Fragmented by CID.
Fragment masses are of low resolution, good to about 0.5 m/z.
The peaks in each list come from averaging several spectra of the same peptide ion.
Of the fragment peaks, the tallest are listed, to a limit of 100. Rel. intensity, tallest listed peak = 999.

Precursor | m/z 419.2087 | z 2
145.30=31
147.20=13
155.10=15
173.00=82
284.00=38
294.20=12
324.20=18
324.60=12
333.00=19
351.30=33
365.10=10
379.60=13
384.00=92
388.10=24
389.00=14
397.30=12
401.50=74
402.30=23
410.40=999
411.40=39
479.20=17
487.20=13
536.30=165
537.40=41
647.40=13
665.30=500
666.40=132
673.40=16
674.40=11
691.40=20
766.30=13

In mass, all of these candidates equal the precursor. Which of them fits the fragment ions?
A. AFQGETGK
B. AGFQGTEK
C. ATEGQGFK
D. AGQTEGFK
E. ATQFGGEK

Select C (ATEGQGFK).

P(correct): 99%
Peak labels: 145.30 a2, 173.00 b2, 284.00 b3-18, 351.30 y3, 384.00 y7(2+), 410.40 prec-18(2+), 536.30 y5, 537.40 y5 M+1, 665.30 y6, 666.40 y6 M+1, 691.40 b7